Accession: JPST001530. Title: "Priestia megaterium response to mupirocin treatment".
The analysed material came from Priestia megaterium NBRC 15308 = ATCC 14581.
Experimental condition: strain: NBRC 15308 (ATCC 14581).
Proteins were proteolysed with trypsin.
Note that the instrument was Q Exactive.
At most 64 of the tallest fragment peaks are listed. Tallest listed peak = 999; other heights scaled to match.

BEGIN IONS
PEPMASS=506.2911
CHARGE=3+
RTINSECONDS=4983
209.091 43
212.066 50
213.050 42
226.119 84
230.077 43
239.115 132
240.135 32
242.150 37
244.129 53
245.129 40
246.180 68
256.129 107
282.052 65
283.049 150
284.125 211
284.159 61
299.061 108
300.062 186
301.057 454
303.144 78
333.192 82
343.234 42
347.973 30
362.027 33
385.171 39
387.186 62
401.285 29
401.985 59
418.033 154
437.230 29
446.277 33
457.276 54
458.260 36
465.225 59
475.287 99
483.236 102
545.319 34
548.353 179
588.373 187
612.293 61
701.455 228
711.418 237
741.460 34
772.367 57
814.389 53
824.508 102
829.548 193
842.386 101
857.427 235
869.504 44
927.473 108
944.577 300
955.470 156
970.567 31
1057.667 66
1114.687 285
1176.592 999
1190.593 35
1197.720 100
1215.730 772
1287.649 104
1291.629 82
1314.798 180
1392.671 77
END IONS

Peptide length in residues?
A total of 14 residues.

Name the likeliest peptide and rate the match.
DSVTGIDKLLQTVK (0.99)

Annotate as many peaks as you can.
246.180 y2 +VK
475.287 y4 +QT
588.373 y5 +L
701.455 y6 +L
829.548 y7 +K
944.577 y8 +D
1057.667 y9 +I
1114.687 y10 +G
1215.730 y11 +T
1314.798 y12 +V
457.276 y4-H2O
458.260 y4-NH3
1197.720 y11-H2O
284.125 b3-H2O
385.171 b4-H2O
387.186 int. TGID

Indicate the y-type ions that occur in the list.
y2, y4, y5, y6, y7, y8, y9, y10, y11 and y12.